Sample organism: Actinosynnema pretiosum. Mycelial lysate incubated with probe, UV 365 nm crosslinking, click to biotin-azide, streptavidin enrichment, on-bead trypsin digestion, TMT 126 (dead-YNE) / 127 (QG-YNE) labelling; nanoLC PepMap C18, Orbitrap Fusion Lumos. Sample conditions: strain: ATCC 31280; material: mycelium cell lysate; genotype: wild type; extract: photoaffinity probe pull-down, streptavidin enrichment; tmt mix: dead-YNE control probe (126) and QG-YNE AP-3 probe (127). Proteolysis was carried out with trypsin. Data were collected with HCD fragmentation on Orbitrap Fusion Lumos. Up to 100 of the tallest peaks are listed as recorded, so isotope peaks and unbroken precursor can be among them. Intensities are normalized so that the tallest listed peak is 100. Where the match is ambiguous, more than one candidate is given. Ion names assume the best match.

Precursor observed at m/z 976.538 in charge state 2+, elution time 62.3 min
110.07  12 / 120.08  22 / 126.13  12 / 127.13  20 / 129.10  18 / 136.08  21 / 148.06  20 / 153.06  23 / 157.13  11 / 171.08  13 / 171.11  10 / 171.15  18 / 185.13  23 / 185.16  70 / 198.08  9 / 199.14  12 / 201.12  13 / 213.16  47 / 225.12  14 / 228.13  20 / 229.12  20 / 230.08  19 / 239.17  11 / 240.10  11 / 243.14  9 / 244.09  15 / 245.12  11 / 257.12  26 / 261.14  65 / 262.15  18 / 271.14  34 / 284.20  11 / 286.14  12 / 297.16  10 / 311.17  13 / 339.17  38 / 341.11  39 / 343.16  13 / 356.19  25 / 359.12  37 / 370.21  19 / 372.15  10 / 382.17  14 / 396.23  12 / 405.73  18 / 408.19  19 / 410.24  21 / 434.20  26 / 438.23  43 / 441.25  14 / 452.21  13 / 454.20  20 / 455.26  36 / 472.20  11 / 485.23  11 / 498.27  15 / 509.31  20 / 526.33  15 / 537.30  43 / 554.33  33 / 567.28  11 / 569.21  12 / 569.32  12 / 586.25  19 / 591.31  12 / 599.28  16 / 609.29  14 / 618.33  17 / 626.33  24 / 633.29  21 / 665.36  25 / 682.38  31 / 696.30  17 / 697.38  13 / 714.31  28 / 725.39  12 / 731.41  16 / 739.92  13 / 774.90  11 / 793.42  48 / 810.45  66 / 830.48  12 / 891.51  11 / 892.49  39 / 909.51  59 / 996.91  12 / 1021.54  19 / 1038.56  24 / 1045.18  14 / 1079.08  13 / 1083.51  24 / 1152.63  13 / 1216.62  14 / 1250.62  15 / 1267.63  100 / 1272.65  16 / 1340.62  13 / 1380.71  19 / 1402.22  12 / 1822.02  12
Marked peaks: y(1) = 148.06; y(2) = 261.14; b(2) = 185.13; b(3) = 284.20; b(5) = 455.26; b(6) = 554.33; b(7) = 682.38; b(8) = 810.45; b(9) = 909.51; b(10) = 1038.56; b(13) = 1267.63; b(14) = 1380.71; y(2)-H2O = 243.14; b(5)-NH3 = 438.23; b(6)-NH3 = 537.30; b(7)-NH3 = 665.36; b(8)-NH3 = 793.42; b(9)-H2O = 891.51; b(9)-NH3 = 892.49; b(10)-NH3 = 1021.54; a(2) = 157.13; a(6) = 526.33; int(AVG) = 228.13; int(GGD) = 230.08; int(EGG) = 244.09; int(VGN) = 271.14; int(VEG) = 286.14; int(VEGG) = 343.16; int(VQQ) = 356.19; int(EGGD) = 359.12; int(QQVE) = 485.23
What it could be: {"LAVGNVQQVEGGDLLVVLE": "near certain"}
PTMs: none; Molecular formula: C86H146N22O29; Cleavages seen: 12 of 18; Species: Actinosynnema pretiosum; Precursor neutral mass: 1951.061 Da